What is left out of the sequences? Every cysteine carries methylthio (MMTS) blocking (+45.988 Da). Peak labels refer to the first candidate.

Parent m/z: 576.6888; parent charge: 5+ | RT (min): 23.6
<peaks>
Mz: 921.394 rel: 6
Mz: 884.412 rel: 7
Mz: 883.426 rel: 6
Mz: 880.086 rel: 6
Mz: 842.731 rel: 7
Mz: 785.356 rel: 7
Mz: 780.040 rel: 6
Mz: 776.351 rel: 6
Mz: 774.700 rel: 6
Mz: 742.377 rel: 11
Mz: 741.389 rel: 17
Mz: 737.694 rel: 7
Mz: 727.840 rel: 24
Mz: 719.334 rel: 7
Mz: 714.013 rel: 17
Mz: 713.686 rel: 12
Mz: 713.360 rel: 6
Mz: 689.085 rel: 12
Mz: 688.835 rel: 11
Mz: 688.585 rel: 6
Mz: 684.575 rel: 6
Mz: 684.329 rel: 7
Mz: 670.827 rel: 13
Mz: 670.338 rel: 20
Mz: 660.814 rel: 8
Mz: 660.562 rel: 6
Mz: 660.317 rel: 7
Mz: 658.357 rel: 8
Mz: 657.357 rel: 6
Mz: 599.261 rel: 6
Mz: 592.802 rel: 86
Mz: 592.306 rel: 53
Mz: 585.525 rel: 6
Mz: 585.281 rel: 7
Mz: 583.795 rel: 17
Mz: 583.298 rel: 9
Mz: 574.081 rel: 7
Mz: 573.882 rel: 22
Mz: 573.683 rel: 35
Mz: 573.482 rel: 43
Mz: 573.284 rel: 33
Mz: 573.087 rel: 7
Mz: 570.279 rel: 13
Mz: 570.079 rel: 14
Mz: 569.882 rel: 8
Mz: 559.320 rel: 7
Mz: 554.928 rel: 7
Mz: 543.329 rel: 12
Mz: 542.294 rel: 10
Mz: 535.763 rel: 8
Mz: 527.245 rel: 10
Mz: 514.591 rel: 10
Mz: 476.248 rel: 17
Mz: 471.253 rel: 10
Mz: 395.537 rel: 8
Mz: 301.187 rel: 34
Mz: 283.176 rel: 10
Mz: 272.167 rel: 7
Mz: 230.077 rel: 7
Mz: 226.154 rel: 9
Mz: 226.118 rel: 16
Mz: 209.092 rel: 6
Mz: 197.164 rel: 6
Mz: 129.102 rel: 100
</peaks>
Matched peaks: 129.102 is y1-18 | 272.167 is y5^2 | 283.176 is y3-18 | 301.187 is y3 | 395.537 is y11^3 | 471.253 is b4 | 476.248 is y13^3 | 527.245 is internal-PGKED | 535.763 is y10-17^2 | 542.294 is b5 | 543.329 is y5 | 573.087 is p-18^5 | 573.284 is p-17^5 | 573.482 is p-17^5+i | 573.683 is p-17^5+2i | 573.882 is p-17^5+3i | 583.795 is y11-18^2 | 592.802 is y11^2 | 658.357 is y6 | 670.338 is b12^2 | 713.686 is y19^3 | 741.389 is b7 | 780.040 is y21^3 | 880.086 is y24^3 | 884.412 is y8-18
Hits:
1. KLNDAQAPKEEDNNKPGKEDN[Deamidated]NKPGK (confidence 0.70)
2. KLNDAQAPKEEDN[Deamidated]NKPGKEDNNKPGK (confidence 0.10)
3. other (confidence 0.20)

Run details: Protein digestion was performed with trypsin. Spectra were acquired by HCD fragmentation.